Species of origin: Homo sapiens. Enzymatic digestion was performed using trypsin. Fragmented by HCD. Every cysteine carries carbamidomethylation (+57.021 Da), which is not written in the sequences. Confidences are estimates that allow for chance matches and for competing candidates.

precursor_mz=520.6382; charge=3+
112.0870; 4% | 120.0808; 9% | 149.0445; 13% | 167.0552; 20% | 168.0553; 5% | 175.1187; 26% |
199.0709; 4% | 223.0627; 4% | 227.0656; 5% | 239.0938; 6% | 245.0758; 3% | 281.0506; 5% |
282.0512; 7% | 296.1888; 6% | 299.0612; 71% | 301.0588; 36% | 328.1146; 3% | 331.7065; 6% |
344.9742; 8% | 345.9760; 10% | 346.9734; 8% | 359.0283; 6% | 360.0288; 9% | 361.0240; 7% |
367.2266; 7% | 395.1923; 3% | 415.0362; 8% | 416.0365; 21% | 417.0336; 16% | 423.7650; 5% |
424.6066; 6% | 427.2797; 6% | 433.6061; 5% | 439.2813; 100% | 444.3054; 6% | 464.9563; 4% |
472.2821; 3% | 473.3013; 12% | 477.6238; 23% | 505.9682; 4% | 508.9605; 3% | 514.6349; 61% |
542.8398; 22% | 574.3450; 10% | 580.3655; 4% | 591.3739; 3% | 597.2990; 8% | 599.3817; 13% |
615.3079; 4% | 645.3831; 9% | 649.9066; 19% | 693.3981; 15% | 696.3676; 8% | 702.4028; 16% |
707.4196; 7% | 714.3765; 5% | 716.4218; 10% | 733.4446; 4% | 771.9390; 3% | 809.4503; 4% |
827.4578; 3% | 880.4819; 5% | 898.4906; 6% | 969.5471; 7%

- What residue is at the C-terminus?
  Arginine, i.e. R.

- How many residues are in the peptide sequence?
  Length: 13 residues.

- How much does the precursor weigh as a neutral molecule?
  Computed: 1558.893 Da. Method: (m/z − 1.00728) × 3.

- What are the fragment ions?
  175.1187 → y1
444.3054 → y3
591.3739 → y4
296.1888 → y4^2
331.7065 → y5^2
733.4446 → y6
367.2266 → y6^2
423.7650 → y7^2
473.3013 → y8^2
439.2813 → y11^3
477.6238 → y12^3
245.0758 → b2
615.3079 → b5
714.3765 → b6
827.4578 → b7
898.4906 → b8
693.3981 → b12^2
427.2797 → y3-17
574.3450 → y4-17
645.3831 → y5-17
716.4218 → y6-17
542.8398 → y9-17^2
599.3817 → y10-17^2
649.9066 → y11-17^2
707.4196 → y12-17^2
227.0656 → b2-18
328.1146 → b3-18
597.2990 → b5-18
696.3676 → b6-18
809.4503 → b7-18
880.4819 → b8-18
514.6349 → precursor-18^3
112.0870 → imm(R-17)
120.0808 → imm(F)

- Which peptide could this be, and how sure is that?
  - EDTLRVLAAFLRR - 99%